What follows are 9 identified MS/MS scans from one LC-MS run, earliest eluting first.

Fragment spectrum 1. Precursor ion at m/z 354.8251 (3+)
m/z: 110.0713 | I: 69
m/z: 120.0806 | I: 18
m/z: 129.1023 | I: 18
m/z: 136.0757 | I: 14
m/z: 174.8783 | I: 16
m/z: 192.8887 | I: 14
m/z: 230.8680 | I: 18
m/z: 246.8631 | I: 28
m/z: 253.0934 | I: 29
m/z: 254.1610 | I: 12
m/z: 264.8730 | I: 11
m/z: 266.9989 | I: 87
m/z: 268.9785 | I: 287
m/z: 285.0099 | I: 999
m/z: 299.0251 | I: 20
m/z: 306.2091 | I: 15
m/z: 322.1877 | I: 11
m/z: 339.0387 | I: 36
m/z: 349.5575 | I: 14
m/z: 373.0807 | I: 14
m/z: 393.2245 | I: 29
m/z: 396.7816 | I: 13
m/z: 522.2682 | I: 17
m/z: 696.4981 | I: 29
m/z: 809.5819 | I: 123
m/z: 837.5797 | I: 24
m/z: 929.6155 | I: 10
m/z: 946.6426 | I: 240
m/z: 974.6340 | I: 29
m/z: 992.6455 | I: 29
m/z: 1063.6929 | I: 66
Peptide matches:
1. DHNSSEARF 90%
Modifications: none | Monoisotopic mass: 1061.4526 Da | Intensity explained: 7% | Source protein: Zinc finger protein 280D (ZNF280D, Q6N043) | Location: 868-876 | Species: Homo sapiens
Annotation:
110.0713: imm(H)
120.0806: imm(F)
253.0934: b2
322.1877: y2
393.2245: y3
522.2682: y4

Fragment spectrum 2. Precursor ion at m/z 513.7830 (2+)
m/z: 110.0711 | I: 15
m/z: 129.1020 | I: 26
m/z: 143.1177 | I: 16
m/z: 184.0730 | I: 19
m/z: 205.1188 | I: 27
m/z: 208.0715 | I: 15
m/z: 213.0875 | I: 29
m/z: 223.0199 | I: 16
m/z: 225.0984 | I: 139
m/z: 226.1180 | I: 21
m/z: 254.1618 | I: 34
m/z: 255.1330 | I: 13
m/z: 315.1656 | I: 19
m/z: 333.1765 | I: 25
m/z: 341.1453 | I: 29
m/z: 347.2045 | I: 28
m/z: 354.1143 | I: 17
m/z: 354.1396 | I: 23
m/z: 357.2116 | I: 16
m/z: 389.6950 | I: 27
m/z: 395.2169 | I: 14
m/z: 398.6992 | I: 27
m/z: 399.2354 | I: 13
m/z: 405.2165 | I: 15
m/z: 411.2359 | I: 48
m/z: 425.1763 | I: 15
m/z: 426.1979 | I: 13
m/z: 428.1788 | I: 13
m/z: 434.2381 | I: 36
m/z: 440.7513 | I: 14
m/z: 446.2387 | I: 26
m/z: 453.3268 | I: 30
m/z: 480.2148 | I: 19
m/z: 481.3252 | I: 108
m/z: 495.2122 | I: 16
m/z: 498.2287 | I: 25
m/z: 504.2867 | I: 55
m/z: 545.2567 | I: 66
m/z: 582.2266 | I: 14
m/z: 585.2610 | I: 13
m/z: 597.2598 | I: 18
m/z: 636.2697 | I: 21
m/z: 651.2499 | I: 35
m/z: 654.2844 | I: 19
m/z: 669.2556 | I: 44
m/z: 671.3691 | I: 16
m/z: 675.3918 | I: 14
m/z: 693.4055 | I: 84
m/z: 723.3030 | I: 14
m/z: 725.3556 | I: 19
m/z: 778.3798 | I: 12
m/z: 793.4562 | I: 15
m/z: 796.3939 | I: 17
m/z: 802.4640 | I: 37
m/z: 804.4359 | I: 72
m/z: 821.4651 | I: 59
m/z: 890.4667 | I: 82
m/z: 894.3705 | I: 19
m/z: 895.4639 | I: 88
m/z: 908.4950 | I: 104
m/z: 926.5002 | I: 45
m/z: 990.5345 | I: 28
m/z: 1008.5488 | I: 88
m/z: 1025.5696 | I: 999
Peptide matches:
1. SHEAATKAVL 90%
Modifications: none | Monoisotopic mass: 1025.5506 Da | Intensity explained: 14% | Source protein: Dehydrogenase/reductase SDR family member 7 (DHRS7, Q9Y394) | Location: 117-126 | Species: Homo sapiens
Annotation:
110.0711: imm(H)
225.0984: b2
354.1396: b3
389.6950: b8-18^2
398.6992: b8^2
425.1763: b4
597.2598: b6
725.3556: b7
778.3798: b8-18
796.3939: b8
802.4640: y8
895.4639: b9
Probably mixed in: RPKVPDQSV (2+, m/z 513.29): y2 205.1188, b2 254.1618, y3 333.1765, b4 481.3252, y5 545.2567, b6 693.4055, b7 821.4651, b8 908.4950

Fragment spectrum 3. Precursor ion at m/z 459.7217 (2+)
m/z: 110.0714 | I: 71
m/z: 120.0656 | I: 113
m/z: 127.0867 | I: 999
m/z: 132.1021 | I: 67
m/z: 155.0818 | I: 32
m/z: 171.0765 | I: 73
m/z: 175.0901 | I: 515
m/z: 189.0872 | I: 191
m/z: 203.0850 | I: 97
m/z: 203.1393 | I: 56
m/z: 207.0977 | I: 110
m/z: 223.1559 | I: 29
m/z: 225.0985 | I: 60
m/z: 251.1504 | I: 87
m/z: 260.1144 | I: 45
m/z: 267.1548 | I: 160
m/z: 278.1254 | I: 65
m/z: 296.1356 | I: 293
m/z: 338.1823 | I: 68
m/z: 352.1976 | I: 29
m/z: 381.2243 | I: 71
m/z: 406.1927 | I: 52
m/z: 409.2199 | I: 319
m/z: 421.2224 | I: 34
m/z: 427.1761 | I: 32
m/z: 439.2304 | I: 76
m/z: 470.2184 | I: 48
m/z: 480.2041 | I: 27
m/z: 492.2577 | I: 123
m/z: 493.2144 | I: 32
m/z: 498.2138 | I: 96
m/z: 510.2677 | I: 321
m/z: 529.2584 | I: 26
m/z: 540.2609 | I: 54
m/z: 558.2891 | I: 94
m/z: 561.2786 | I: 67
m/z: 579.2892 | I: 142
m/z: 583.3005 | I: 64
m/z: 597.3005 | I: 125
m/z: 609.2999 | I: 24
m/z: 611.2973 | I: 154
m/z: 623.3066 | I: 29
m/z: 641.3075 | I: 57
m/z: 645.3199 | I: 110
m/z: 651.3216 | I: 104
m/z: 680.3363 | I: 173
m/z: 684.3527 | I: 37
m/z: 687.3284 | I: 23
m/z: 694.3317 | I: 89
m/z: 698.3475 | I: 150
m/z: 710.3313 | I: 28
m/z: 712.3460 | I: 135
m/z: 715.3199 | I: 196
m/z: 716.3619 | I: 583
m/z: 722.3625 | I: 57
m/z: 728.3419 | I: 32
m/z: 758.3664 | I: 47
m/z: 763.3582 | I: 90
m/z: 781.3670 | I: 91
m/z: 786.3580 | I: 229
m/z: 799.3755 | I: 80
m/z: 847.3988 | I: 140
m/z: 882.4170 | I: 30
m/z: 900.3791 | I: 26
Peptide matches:
1. AMASHLTST 99%
Modifications: none | Monoisotopic mass: 917.4277 Da | Intensity explained: 50% | Source protein: RNA-binding protein 4 (RBM4, Q9BWF3) | Location: 259-267 | Species: Homo sapiens
Annotation:
110.0714: imm(H)
120.0656: y1
175.0901: a2
189.0872: y2-18
203.0850: b2
207.0977: y2
278.1254: int. ASH-18
296.1356: int. ASH
338.1823: int. SHL
352.1976: int. HLT
409.2199: int. ASHL
427.1761: int. MASH
439.2304: int. SHLT
470.2184: a5
480.2041: b5-18
498.2138: b5
558.2891: y5
583.3005: a6
611.2973: b6
645.3199: y6
684.3527: a7
694.3317: b7-18
698.3475: y7-18
712.3460: b7
716.3619: y7
781.3670: b8-18
799.3755: b8
847.3988: y8

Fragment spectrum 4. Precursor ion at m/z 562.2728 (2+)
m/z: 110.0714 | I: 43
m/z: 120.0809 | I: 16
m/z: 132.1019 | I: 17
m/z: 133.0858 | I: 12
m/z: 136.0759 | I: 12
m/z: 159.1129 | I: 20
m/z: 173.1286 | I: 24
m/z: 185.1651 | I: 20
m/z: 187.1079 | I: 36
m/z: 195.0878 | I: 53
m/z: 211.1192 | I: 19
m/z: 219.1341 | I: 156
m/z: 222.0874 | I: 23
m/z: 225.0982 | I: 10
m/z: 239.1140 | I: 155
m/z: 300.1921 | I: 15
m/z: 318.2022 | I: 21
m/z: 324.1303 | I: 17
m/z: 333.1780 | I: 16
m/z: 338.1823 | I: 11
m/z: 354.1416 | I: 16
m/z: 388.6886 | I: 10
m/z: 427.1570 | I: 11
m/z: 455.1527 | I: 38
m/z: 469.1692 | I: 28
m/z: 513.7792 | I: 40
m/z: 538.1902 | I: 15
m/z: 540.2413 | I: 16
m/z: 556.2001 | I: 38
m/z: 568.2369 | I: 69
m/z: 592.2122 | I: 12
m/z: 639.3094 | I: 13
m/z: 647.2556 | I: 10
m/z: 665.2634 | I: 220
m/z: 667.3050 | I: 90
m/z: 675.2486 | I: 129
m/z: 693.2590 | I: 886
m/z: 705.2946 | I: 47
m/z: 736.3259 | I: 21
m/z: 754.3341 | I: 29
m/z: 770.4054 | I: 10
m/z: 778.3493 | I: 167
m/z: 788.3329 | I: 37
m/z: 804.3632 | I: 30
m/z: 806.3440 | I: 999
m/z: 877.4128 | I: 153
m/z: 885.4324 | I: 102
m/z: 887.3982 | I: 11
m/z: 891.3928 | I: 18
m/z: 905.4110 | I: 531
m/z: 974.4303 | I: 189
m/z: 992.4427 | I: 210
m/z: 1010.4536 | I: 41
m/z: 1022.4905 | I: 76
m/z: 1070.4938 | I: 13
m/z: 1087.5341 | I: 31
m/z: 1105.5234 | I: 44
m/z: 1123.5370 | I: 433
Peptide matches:
1. THDDSHLVSL 99%
Modifications: none | Monoisotopic mass: 1122.5306 Da | Intensity explained: 87% | Source protein: Echinoderm microtubule-associated protein-like 3 (EML3, Q32P44) | Location: 848-857 | Species: Homo sapiens
Annotation:
110.0714: imm(H)
132.1019: y1
159.1129: int. VS-28
187.1079: int. VS
211.1192: a2
219.1341: y2
225.0982: int. SH
239.1140: b2
300.1921: y3-18
318.2022: y3
338.1823: int. SHL
354.1416: b3
455.1527: int. HDDS
469.1692: b4
538.1902: b5-18
556.2001: b5
665.2634: a6
675.2486: b6-18
693.2590: b6
770.4054: y7
778.3493: a7
788.3329: b7-18
806.3440: b7
877.4128: a8
885.4324: y8
887.3982: b8-18
905.4110: b8
974.4303: b9-18
992.4427: b9
1022.4905: y9
1123.5370: prec

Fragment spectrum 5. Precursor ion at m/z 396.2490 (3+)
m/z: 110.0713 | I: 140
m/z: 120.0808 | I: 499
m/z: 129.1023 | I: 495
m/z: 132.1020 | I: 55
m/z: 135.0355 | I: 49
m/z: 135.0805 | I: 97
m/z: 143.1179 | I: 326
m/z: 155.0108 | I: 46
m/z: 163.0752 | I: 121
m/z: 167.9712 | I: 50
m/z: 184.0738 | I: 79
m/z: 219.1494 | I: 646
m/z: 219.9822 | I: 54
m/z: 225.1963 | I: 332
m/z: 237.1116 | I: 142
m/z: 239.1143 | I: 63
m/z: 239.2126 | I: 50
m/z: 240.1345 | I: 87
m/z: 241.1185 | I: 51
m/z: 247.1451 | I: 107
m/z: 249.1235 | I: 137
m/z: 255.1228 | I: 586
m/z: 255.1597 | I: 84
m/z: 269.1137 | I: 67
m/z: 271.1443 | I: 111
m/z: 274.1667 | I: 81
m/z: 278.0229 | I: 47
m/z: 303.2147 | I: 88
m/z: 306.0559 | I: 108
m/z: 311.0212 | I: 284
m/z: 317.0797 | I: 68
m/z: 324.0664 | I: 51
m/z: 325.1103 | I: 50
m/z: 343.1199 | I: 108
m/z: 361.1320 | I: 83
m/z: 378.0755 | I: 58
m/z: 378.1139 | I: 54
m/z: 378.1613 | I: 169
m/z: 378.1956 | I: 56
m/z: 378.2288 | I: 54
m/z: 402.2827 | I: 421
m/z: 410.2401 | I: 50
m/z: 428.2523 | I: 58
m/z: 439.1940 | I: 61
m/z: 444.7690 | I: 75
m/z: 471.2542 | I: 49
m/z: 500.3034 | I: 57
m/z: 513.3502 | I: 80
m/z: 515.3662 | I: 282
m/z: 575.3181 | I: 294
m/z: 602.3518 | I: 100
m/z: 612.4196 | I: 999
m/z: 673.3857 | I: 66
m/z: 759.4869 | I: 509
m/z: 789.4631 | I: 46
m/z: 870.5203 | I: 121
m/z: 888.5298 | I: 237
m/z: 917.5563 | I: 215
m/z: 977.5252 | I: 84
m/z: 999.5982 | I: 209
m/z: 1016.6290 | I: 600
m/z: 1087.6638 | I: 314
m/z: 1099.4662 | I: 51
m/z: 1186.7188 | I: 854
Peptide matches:
1. GLKEFPIKRV 99%
Modifications: none | Monoisotopic mass: 1185.7234 Da | Intensity explained: 41% | Source protein: Protein-arginine deiminase type-4 (PADI4, Q9UM07) | Location: 375-384 | Species: Homo sapiens
Annotation:
120.0808: imm(F)
143.1179: a2
402.2827: y3
410.2401: b4-18
428.2523: b4
444.7690: y7^2
500.3034: y8-17^2
515.3662: y4
575.3181: b5
612.4196: y5
759.4869: y6
870.5203: y7-18
888.5298: y7
999.5982: y8-17
1016.6290: y8

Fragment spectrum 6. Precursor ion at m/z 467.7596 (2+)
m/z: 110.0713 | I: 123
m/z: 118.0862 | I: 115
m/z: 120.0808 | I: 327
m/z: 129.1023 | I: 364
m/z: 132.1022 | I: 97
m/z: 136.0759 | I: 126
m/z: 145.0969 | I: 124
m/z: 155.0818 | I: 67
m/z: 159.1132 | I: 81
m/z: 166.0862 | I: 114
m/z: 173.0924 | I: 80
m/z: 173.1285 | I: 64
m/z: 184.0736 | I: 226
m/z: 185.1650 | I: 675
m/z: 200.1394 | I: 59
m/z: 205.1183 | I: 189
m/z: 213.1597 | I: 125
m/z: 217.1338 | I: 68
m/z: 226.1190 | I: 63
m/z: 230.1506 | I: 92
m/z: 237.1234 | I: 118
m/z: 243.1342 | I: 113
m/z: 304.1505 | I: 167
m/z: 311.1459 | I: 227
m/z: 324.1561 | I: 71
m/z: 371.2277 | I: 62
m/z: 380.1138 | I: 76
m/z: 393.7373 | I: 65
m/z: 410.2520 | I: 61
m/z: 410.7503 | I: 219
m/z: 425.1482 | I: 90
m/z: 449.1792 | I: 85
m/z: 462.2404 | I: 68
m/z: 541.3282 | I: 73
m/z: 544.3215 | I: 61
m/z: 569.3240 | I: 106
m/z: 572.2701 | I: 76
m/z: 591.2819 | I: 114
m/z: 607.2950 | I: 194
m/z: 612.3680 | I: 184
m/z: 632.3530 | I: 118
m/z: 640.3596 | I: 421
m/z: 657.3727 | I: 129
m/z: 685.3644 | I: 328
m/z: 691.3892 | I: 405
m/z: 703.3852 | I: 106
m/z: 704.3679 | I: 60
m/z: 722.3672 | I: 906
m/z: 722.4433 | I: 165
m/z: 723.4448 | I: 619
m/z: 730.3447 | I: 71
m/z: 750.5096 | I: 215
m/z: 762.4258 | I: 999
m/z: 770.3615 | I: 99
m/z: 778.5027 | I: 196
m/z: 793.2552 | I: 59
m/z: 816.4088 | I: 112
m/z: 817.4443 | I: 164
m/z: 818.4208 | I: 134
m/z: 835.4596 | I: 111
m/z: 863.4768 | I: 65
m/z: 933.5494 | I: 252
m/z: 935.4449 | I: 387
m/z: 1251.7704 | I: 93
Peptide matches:
1. ATAFRVGNV 99%
Modifications: none | Monoisotopic mass: 933.5032 Da | Intensity explained: 21% | Source protein: Collagen alpha-3(VI) chain (COL6A3, P12111) | Location: 1794-1802 | Species: Homo sapiens
Annotation:
118.0862: y1
120.0808: imm(F)
145.0969: a2
155.0818: b2-18
173.0924: b2
226.1190: b3-18
544.3215: y5
691.3892: y6
703.3852: b7
762.4258: y7
863.4768: y8

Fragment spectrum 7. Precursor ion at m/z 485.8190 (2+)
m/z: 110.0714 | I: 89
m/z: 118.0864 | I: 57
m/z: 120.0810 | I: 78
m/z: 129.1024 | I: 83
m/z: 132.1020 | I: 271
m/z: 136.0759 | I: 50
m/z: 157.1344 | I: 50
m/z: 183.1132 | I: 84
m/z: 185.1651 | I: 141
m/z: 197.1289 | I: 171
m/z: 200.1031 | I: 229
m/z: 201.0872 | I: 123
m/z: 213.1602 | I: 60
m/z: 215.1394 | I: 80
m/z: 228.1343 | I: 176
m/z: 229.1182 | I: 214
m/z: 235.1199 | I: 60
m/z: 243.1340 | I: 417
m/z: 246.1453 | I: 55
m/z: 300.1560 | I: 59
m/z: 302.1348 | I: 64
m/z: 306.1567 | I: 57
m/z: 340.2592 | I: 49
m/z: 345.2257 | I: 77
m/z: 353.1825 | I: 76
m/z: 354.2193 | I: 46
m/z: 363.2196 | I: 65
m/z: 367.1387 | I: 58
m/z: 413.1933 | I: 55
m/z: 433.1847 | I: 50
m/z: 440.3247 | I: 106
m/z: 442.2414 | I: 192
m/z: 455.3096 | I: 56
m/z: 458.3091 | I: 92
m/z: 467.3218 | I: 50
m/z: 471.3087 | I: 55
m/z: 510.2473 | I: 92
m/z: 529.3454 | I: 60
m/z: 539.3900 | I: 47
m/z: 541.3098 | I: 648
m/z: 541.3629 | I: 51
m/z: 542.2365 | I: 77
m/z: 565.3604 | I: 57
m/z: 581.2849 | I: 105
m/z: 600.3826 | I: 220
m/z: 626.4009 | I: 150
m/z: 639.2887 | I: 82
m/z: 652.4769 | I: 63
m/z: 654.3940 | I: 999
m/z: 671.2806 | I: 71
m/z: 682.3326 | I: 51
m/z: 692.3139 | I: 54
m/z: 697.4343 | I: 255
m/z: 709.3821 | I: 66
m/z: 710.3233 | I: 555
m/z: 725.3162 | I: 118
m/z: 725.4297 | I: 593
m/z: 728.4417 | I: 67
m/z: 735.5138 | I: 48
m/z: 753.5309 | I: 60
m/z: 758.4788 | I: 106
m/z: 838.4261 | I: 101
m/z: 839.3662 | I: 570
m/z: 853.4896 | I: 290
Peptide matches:
1. VLKVVLTQA 90%
Modifications: none | Monoisotopic mass: 969.6223 Da | Intensity explained: 11% | Source protein: Protein transport protein Sec31A (SEC31A, O94979) | Location: 1207-1215 | Species: Homo sapiens
Annotation:
185.1651: a2
200.1031: y2-18
201.0872: y2-17
213.1602: b2
302.1348: y3-17
440.3247: b4
539.3900: b5
652.4769: b6
735.5138: b7-18
753.5309: b7
758.4788: y7

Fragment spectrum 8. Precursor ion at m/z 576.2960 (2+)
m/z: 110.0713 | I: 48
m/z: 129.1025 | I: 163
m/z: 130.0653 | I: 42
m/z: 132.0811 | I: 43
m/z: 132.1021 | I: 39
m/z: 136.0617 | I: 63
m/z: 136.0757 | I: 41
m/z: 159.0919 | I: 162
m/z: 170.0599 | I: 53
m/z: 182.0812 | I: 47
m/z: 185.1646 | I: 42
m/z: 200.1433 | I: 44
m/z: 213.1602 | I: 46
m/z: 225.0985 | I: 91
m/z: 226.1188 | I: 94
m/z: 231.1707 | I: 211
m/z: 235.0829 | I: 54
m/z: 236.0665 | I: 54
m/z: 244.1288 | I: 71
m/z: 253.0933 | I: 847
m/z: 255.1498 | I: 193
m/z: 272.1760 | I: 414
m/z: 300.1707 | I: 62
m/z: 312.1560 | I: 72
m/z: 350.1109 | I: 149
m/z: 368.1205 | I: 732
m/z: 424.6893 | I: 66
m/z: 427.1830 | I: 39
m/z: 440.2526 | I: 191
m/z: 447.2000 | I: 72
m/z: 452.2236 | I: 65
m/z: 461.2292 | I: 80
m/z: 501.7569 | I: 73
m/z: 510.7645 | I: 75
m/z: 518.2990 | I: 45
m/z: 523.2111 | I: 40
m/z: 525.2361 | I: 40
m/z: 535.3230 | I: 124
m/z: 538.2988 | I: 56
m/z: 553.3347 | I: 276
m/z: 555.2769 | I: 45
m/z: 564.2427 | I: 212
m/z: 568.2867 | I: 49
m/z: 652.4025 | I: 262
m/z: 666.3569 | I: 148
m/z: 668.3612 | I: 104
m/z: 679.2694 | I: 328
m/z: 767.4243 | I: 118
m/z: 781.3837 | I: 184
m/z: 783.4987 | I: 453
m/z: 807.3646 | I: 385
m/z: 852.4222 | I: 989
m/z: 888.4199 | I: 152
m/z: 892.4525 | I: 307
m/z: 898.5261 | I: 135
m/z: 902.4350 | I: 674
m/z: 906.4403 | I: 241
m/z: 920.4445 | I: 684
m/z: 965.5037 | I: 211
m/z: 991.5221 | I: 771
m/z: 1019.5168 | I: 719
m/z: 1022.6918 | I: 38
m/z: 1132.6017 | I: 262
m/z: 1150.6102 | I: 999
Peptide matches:
1. WLADQTVRY 99%
Modifications: none | Monoisotopic mass: 1150.5771 Da | Intensity explained: 17%
Annotation:
136.0757: imm(Y)
159.0919: imm(W)
182.0812: y1
272.1760: a2
300.1707: b2
538.2988: y4
666.3569: y5
781.3837: y6
852.4222: y7
965.5037: y8
Probably mixed in: DHDPVDKIVL (2+, m/z 575.81): y1 132.1021, y2 231.1707, b2 253.0933, b3 368.1205, b5 564.2427, b6 679.2694, y7 783.4987, b7 807.3646, y8 898.5261, b8 920.4445, b9 1019.5168

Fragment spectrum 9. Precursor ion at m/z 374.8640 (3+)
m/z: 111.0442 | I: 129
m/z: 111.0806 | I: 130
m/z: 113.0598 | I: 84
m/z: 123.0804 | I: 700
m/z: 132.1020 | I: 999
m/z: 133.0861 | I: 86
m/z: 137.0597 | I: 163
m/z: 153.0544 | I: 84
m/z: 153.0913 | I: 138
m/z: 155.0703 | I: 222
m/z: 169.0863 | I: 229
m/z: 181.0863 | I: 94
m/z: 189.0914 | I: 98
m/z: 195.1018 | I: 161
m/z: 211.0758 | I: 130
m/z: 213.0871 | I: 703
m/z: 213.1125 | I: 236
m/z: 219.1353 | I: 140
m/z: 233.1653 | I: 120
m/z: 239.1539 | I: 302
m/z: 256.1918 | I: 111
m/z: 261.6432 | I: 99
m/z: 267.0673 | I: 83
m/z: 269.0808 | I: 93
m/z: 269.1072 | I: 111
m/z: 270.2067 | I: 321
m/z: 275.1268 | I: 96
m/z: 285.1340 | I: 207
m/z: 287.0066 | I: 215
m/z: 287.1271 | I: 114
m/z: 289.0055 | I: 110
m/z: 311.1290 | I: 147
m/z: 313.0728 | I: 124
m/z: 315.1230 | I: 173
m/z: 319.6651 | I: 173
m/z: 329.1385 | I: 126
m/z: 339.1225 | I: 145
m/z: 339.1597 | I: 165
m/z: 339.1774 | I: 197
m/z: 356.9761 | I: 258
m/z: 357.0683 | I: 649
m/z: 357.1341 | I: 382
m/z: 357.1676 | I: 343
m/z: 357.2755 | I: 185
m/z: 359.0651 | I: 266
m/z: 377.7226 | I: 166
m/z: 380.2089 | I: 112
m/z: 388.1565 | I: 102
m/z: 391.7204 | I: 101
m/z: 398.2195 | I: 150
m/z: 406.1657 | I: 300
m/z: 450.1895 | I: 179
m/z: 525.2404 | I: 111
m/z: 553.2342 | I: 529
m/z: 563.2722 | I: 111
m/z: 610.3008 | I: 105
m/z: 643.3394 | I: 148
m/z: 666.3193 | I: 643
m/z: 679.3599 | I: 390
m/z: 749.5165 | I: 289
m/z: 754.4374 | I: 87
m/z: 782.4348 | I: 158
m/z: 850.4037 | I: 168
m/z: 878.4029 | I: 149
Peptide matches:
1. MHHFIPDLL 99%
Modifications: none | Monoisotopic mass: 1121.5692 Da | Intensity explained: 24% | Source protein: Paired amphipathic helix protein Sin3a (SIN3A, Q96ST3) | Location: 816-824 | Species: Homo sapiens
Annotation:
132.1020: y1
269.1072: b2
388.1565: b3-18
398.2195: int. HFI
406.1657: b3
525.2404: a4
553.2342: b4
666.3193: b5
850.4037: a7
878.4029: b7

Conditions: Sample source (organism): Homo sapiens. Sample conditions: material: primary tumor tissue (colon); clinical group: colorectal adenocarcinoma; extract: HLA class I peptides (W6/32 immunoprecipitation). The experiment did not involve protease digestion of the sample. Acquisition was done on Orbitrap Ascend.